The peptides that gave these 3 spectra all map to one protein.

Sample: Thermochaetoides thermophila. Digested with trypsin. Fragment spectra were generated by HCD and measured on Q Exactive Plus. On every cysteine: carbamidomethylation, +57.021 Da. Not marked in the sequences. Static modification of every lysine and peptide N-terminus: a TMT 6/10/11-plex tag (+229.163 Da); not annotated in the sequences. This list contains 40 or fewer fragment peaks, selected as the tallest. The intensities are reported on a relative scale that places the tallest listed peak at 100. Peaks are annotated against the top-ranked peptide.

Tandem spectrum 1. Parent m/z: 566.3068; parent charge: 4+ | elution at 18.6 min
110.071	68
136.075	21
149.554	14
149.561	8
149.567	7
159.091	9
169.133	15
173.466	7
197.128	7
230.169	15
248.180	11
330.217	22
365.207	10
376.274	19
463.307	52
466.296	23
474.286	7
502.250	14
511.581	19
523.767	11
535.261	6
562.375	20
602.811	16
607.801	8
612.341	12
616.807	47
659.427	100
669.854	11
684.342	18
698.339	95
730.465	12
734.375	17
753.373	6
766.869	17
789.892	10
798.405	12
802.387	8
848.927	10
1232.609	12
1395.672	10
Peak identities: y1 at 376.274 | y2 at 463.307 | y3 at 562.375 | y4 at 659.427 | y4^2+ at 330.217 | y5 at 730.465 | b4^2+ at 365.207 | b7^2+ at 523.767 | b8 at 1232.609 | b8^2+ at 616.807 | b9 at 1395.672 | b9^2+ at 698.339 | b10^2+ at 766.869 | b10^3+ at 511.581 | b11^2+ at 802.387 | b11^3+ at 535.261 | b8-H2O^2+ at 607.801 | int. PV-CO at 169.133 | int. PV at 197.128 | immonium H at 110.071 | immonium Y at 136.075 | immonium W at 159.091 | cleaved tag at 230.169
ID: DRLDTESWYHAPVSK
ID confidence: 0.90

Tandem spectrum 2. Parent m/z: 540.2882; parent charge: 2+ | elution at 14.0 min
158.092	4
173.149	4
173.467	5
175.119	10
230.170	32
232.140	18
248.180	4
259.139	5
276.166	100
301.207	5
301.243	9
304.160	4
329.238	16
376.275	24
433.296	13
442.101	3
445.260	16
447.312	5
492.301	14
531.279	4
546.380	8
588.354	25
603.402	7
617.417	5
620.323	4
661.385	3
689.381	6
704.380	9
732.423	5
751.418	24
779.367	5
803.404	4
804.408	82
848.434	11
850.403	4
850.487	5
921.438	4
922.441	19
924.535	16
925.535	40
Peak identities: y1 at 175.119 | y2 at 276.166 | y7 at 779.367 | b1 at 301.207 | b3 at 445.260 | b5 at 689.381 | b6 at 804.408 | y1-NH3 at 158.092 | y2-NH3 at 259.139 | a5 at 661.385 | prec-H2O^2+ at 531.279 | cleaved tag at 230.170
ID: AGSPFDTR
ID confidence: 0.98

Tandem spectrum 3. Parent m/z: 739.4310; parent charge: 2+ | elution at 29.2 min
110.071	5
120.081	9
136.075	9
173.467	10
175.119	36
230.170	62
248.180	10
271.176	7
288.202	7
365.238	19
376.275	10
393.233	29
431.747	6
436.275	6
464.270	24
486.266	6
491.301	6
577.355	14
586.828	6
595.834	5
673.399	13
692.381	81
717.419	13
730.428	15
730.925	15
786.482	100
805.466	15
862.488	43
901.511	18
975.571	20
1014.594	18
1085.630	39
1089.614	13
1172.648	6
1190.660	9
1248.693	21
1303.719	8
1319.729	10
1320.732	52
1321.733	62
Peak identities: y1 at 175.119 | y2 at 288.202 | y6 at 673.399 | y7 at 786.482 | y8 at 901.511 | y9 at 1014.594 | y10 at 1085.630 | b1 at 393.233 | b2 at 464.270 | b3 at 577.355 | b4 at 692.381 | b5 at 805.466 | b6 at 862.488 | b7 at 975.571 | b8 at 1089.614 | b9 at 1190.660 | y2-NH3 at 271.176 | y4-NH3 at 486.266 | b9-H2O at 1172.648 | a1 at 365.238 | a2 at 436.275 | prec-H2O^2+ at 730.428 | prec-NH3^2+ at 730.925 | immonium Y at 136.075 | cleaved tag at 230.170
ID: YALDLGLNTIR
ID confidence: 0.99

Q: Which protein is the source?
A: Hydrolase-like protein (CTHT_0049390, G0SB94, Chaetomium thermophilum).

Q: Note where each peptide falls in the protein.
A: DRLDTESWYHAPVSK (55-69), YALDLGLNTIR (373-383), AGSPFDTR (575-582).

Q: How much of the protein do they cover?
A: The coverage comes to 34 of 897 residues, or 4%.